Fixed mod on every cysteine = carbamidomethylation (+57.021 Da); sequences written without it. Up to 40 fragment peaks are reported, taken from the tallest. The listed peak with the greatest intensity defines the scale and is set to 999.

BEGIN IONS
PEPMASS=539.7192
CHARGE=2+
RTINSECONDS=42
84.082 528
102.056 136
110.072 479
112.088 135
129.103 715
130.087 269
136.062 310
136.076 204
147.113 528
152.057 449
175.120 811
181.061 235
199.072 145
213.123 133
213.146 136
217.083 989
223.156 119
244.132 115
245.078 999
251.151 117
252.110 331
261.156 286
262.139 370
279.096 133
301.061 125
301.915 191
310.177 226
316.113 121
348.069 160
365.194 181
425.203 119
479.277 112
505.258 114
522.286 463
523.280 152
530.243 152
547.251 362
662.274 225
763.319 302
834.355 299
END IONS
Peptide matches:
* DEATDGGGDNK 99%
Modified residues: none | Error: +2.6 ppm | Bond coverage: 6 of 10 | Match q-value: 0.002 | Protein: Chromodomain-helicase-DNA-binding protein 4 (CHD4, Q14839) | Position in protein: 1229-1239
Marked peaks: 245.078 [b2], 217.083 [a2], 129.103 [y1-18], 147.113 [y1], 84.082 [imm. K-17], 547.251 [y6], 763.319 [y8], 834.355 [y9], 261.156 [y2], 130.087 [y1-17], 662.274 [y7], 102.056 [imm. E], 316.113 [b3], 244.132 [y2-17]

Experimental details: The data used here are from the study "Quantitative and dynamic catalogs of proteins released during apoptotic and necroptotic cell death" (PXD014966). The sample was prepared from Homo sapiens. The proteins were cleaved with trypsin. The technique used to fragment the peptides was HCD.